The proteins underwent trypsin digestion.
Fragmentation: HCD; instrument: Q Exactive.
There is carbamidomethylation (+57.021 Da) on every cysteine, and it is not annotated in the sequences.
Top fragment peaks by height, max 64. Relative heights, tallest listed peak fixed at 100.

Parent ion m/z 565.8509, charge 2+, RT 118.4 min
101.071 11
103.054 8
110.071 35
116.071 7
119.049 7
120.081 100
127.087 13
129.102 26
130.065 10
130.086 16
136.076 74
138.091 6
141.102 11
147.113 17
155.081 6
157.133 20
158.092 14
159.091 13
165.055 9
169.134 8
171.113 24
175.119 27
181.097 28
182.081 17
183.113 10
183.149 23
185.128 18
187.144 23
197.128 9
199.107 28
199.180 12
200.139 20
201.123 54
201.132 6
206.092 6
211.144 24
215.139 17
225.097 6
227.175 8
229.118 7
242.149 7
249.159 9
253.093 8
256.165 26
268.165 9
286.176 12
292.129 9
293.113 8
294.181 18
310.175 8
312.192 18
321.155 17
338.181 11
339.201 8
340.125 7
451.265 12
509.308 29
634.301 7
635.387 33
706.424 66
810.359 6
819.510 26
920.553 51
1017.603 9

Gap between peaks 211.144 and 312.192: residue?
Delta = 101.048; match: threonine (T) (residue mass 101.048).

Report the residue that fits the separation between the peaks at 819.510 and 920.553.
Gap 101.043: threonine (T), residue mass 101.048.

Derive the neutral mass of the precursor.
Applying (m/z − 1.00728) × 2 yields 1129.687 Da.

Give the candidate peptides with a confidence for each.
LPTIAALIYR
Certainty: 0.99
Other contenders: none

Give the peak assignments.
175.119 y1 | 338.181 y2 | 451.265 y3 | 635.387 y5 | 706.424 y6 | 819.510 y7 | 920.553 y8 | 1017.603 y9 | 509.308 y9(2+) | 211.144 b2 | 312.192 b3 | 158.092 y1-17 | 321.155 y2-17 | 294.181 b3-18 | 183.149 a2 | 256.165 int. IAA | 268.165 int. TIA-18 | 286.176 int. TIA | 136.076 immonium Y

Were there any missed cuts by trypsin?
No site was missed.

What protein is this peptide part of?
Citrate synthase (bma-cts-1, A0A0H5S3C9), residues 263 to 272.